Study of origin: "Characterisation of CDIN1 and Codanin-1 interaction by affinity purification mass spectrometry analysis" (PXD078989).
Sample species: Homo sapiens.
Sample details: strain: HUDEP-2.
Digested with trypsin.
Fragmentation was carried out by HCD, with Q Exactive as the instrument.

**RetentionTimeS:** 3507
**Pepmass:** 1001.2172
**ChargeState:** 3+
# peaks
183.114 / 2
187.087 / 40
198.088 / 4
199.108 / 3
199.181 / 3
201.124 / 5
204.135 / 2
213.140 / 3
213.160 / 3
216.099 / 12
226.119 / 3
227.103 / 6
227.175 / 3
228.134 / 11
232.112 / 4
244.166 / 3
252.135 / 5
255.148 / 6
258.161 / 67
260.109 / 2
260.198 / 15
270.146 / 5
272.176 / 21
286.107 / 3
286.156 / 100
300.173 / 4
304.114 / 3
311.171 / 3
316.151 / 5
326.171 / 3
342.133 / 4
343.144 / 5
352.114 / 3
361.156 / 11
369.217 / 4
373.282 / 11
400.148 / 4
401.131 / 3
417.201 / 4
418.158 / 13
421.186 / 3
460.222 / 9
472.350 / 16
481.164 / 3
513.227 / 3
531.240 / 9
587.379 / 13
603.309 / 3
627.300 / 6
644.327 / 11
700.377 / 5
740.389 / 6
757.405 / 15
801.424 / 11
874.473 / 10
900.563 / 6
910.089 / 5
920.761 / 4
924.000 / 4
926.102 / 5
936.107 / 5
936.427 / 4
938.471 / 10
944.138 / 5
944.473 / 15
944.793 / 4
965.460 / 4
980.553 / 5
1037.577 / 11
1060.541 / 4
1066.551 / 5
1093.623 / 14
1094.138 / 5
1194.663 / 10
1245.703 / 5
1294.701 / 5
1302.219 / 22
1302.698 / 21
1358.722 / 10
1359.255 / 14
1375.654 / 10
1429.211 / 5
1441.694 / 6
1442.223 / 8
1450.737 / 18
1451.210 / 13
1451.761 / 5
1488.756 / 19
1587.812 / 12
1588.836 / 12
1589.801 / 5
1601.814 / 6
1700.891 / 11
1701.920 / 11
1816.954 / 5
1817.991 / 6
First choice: VWINTSDIILVGLRDYQDNKADVILK
Posterior probability: 99%
Alternative assignments: -
Modifications: none; Chemical formula: C136H221N35O41; Calculated mass: 3000.6284 Da; Share of listed intensity explained: 36%; Bond coverage: 12 of 25; Neutral mass: 3000.630 Da; Order not shown by the fragments: V1-W2, N4-T5, S6-D7, G12-D18, N19-A21, L25-K26
Explained peaks:
b2	286.156
a2	258.161
y23(2+)	1302.219
y4	472.350
y2	260.198
y19(2+)	1093.623
y5	587.379
internal NTSD	418.158
y3	373.282
y15(2+)	874.473
y21(2+)	1194.663
y8	900.563
y17(2+)	980.553
internal SDI	316.151
b12-NH3	1294.701
y16(2+)	924.000
internal TSDI	417.201
internal TSD	304.114